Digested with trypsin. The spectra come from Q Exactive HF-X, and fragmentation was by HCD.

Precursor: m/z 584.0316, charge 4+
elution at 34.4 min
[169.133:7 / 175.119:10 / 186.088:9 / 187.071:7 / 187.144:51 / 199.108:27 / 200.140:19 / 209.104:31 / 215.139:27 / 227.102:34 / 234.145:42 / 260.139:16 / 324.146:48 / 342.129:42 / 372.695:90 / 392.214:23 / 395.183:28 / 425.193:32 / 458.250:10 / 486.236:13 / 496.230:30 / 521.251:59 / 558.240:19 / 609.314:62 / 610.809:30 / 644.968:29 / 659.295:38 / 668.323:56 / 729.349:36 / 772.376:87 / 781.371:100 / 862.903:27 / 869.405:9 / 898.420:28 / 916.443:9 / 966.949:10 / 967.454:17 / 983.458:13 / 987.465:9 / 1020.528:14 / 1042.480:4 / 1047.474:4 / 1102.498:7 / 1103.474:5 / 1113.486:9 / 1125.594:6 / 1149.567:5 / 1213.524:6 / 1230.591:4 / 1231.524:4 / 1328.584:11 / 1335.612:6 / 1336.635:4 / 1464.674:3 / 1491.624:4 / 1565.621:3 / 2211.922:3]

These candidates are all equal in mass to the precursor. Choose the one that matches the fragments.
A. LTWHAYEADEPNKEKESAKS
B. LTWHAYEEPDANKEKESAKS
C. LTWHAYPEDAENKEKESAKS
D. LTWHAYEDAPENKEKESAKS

Selected: C, LTWHAYPEDAENKEKESAKS.

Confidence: 99%
Interpreted peaks: 234.145 is y2+ +KS, 392.214 is y4+ +SA, 521.251 is y5+ +E, 260.139 is y7+++ +EK, 1020.528 is y9+ +NK, 1149.567 is y10+ +E, 610.809 is y11++ +A, 668.323 is y12++ +D, 1464.674 is y13+ +E, 781.371 is y14++ +P, 862.903 is y15++ +Y, 898.420 is y16++ +A, 966.949 is y17++ +H, 644.968 is y17+++, 215.139 is b2+ +LT, 609.314 is b5+ +WHA, 772.376 is b6+ +Y, 187.144 is a2+, 187.071 is internal-DA, 199.108 is internal-PE-CO, 200.140 is internal-AK, 209.104 is internal-HA, 227.102 is internal-PE, 324.146 is internal-WH, 342.129 is internal-PED, 395.183 is internal-WHA, 425.193 is internal-TWH, 496.230 is internal-TWHA, 967.454 is y17++ iso1